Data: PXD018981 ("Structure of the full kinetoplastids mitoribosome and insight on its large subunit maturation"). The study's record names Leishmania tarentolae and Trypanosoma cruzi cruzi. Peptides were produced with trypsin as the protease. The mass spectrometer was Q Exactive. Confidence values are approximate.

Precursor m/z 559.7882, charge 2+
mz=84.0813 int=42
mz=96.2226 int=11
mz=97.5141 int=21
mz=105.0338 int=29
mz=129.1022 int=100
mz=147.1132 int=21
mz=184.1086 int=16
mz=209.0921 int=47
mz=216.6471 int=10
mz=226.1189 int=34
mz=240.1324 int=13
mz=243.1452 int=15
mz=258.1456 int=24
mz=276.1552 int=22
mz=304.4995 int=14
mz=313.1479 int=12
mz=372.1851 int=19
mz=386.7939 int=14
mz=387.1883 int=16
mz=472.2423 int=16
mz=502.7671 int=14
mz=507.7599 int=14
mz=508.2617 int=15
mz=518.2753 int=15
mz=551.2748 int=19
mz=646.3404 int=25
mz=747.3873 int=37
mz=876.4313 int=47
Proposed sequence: NKETGALEEK
Conf.: firm, 99%
Alternative assignments: none in contention
Molecular formula: C46H79N13O19
Calculated mass: 1117.5615 Da
Matched intensity: 64%
Bonds covered: 6 of 9
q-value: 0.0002
Fragment annotation: [(129.10, "y1-H2O"), (876.43, "y8"), (84.08, "K-NH3 immonium"), (747.39, "y7"), (226.12, "b2-NH3"), (646.34, "y6"), (258.15, "y2-H2O"), (276.16, "y2"), (147.11, "y1"), (551.27, "precursor-NH3^2+"), (372.19, "b3"), (387.19, "y3-H2O"), (243.15, "b2"), (502.77, "y9^2+")]